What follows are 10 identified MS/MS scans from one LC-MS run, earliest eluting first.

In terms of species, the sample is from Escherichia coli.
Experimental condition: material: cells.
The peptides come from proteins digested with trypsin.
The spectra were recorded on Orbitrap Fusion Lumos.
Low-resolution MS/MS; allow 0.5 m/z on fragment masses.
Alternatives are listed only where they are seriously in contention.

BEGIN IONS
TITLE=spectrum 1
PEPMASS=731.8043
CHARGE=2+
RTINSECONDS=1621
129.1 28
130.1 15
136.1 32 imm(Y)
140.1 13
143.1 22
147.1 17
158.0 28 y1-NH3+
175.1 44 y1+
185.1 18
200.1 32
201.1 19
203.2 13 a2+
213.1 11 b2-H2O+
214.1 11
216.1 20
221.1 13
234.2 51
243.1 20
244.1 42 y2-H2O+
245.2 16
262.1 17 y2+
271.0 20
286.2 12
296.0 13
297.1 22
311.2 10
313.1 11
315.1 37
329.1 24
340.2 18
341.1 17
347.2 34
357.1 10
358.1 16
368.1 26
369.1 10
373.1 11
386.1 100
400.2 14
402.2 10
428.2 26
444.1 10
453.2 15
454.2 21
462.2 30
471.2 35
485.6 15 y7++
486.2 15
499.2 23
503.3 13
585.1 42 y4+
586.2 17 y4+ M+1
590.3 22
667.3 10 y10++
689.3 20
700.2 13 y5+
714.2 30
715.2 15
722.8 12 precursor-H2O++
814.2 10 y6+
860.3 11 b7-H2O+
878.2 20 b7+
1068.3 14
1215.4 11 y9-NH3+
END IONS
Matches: {"ETFDRNDC(+57.02)YSR": "99%"}
Calculated mass: 1461.5943 Da; Error: -0.2 ppm; Organism: Escherichia coli; Observed mass: 1461.594 Da

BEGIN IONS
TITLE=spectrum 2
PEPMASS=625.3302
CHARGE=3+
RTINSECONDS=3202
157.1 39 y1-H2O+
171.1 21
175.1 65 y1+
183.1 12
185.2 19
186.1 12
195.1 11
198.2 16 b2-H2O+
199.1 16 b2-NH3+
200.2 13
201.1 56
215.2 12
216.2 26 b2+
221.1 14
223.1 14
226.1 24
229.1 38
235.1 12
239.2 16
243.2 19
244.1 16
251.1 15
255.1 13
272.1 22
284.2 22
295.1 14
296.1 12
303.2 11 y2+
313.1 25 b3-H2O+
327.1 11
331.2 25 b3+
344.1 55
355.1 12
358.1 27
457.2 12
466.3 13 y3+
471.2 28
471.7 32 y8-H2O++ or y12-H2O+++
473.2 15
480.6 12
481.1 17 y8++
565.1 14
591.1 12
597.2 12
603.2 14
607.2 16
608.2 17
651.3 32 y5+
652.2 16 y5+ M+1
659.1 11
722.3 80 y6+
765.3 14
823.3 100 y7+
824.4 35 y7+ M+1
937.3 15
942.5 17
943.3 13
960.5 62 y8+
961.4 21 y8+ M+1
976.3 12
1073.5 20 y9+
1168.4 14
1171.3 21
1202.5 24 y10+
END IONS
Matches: {"SKDIDIELHTAGQYKR": "99%"}
Calculated mass: 1872.9694 Da; Error: -0.3 ppm; Organism: Escherichia coli; Observed mass: 1872.969 Da

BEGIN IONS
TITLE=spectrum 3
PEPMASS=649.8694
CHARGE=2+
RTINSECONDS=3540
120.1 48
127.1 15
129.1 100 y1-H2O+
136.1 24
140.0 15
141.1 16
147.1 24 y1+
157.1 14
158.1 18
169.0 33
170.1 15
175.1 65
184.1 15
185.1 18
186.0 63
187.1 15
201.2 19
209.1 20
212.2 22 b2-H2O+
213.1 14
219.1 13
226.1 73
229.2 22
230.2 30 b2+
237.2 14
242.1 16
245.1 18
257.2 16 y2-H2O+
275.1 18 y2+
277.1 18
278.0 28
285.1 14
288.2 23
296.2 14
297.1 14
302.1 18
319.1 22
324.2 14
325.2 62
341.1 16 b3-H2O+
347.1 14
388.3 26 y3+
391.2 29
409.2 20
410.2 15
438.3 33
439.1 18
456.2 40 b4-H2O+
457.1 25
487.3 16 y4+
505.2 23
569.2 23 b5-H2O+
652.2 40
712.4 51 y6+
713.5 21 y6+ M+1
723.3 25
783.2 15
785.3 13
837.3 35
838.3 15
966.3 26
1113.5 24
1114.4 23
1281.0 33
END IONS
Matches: {"QTEDIPQVLKK": "90%"}
Calculated mass: 1297.7242 Da; Error: +0.1 ppm; Organism: Escherichia coli; Observed mass: 1297.724 Da

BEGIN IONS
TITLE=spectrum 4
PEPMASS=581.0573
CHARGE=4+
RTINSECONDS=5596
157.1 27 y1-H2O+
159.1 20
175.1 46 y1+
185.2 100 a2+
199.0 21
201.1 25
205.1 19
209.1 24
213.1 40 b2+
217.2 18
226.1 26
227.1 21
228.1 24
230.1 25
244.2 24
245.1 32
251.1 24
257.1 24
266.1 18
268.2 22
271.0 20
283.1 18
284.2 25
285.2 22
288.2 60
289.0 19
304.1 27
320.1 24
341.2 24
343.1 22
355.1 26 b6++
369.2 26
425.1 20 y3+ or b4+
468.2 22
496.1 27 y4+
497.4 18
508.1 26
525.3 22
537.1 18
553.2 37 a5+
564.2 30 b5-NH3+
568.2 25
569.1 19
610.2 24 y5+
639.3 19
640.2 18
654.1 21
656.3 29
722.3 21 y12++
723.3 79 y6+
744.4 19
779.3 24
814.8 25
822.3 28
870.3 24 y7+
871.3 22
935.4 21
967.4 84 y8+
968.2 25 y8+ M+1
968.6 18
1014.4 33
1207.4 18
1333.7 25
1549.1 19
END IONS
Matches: {"VLPDRQAVTMDKPFLNAYSR": "99%"}
Calculated mass: 2320.1998 Da; Error: +0.1 ppm; Organism: Escherichia coli; Observed mass: 2320.200 Da

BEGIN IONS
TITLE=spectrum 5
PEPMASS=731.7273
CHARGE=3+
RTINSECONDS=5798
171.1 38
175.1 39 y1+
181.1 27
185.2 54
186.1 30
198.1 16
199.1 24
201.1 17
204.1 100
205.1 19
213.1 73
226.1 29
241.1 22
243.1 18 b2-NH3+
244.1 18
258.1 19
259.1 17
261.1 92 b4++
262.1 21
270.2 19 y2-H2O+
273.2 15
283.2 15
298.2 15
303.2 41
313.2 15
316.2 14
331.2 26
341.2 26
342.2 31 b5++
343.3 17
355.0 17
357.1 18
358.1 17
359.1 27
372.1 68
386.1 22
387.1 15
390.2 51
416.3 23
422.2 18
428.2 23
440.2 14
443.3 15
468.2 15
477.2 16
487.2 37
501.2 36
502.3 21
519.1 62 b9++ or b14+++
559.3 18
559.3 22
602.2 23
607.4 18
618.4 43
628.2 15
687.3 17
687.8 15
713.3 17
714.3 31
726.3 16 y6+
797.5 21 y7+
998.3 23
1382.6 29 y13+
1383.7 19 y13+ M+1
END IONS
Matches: {"MKLFYKPGAC(+57.02)SLASHITLR": "90%"}
Calculated mass: 2192.1598 Da; Error: +0.1 ppm; Organism: Escherichia coli; Observed mass: 2192.160 Da

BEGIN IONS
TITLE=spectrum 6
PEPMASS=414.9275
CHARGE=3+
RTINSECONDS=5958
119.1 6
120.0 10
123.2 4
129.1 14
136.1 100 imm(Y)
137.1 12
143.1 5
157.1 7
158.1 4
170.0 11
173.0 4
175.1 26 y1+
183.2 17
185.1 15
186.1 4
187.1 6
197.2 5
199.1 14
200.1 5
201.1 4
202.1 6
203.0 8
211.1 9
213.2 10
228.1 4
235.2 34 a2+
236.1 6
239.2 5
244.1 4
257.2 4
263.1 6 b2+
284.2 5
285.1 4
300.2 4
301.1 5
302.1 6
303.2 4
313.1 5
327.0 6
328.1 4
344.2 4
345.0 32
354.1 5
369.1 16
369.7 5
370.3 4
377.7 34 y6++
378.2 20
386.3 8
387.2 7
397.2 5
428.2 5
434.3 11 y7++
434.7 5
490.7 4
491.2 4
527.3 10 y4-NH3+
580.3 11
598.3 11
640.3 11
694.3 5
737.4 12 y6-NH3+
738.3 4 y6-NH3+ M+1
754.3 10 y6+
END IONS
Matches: {"YVILPLVNRR": "90%"}
Calculated mass: 1241.7608 Da; Error: -0.1 ppm; Organism: Escherichia coli; Observed mass: 1241.761 Da

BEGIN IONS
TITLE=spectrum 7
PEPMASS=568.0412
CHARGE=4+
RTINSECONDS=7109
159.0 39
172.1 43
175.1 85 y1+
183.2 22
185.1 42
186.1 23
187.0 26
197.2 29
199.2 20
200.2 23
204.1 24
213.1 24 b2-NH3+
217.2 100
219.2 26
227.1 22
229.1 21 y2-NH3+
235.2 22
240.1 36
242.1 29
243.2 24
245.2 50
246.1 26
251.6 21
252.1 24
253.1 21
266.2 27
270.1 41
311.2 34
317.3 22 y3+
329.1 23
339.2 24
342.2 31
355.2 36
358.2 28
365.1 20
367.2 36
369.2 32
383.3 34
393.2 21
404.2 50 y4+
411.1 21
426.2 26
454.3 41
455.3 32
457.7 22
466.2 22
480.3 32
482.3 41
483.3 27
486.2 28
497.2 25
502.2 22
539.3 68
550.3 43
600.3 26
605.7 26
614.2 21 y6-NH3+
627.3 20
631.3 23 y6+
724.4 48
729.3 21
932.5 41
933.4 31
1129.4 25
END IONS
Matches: {"NDAHKLIEEC(+57.02)MILANISAAR": "90%"}
Calculated mass: 2268.1355 Da; Error: +0.1 ppm; Organism: Escherichia coli; Observed mass: 2268.136 Da

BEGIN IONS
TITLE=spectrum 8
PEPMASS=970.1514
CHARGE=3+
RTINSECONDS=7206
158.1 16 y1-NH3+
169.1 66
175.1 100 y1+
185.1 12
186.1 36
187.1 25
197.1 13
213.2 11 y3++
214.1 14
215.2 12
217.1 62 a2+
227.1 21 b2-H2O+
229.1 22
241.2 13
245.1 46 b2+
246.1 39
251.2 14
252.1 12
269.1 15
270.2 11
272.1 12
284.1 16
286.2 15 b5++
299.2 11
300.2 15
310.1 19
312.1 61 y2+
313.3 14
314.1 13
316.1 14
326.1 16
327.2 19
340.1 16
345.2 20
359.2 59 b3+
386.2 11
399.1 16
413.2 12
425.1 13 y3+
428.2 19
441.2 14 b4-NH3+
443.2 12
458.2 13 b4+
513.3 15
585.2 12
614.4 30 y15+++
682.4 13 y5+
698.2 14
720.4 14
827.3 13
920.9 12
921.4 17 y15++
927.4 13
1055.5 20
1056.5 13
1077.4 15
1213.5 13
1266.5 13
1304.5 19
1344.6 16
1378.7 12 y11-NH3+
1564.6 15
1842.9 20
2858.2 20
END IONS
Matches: {"IMNVLGEPVDMKGEIGEEERWAIHR": "90%"}
Calculated mass: 2907.4371 Da; Error: -1.6 ppm; Organism: Escherichia coli; Observed mass: 2907.432 Da

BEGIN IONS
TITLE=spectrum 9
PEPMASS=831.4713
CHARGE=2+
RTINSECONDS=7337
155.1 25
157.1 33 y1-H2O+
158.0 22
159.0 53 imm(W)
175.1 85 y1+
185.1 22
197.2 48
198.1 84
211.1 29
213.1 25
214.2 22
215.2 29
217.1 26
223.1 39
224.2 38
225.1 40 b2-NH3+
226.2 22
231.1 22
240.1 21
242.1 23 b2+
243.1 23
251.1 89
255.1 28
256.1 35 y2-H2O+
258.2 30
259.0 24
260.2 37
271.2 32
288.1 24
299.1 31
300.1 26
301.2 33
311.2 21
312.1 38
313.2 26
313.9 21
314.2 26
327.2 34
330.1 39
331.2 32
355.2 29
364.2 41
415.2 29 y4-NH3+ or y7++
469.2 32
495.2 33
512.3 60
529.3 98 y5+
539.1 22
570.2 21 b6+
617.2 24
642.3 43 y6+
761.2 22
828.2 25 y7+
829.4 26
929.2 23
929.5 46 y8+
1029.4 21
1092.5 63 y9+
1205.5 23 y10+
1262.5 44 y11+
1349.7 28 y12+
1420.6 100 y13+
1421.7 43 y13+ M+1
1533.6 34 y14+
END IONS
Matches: {"KLASGLYTWLPTGVR": "99%"}
Calculated mass: 1660.9301 Da; Error: -1.2 ppm; Organism: Escherichia coli; Observed mass: 1660.928 Da

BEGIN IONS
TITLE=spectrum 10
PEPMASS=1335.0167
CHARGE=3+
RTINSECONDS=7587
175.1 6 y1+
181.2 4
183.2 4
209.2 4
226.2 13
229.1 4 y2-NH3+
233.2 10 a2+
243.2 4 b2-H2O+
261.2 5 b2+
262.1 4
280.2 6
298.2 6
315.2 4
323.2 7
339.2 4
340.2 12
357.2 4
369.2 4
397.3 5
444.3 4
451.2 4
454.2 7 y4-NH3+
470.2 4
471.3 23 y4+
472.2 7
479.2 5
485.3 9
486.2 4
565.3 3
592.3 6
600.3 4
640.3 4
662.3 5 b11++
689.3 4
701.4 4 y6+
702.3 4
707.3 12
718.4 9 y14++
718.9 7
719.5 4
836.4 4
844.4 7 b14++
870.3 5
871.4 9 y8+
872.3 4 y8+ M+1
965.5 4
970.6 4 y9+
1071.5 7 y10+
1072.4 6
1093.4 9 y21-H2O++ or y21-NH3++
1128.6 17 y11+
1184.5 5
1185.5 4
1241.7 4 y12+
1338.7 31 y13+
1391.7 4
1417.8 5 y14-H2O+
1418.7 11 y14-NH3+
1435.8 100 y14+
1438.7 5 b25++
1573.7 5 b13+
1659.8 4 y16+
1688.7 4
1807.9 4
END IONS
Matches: {"LFNNKPDEHLDYSNIPTVVFSHPPIGTVGLTEPQAR": "90%"}
Calculated mass: 4002.0276 Da; Error: +0.2 ppm; Organism: Escherichia coli; Observed mass: 4002.028 Da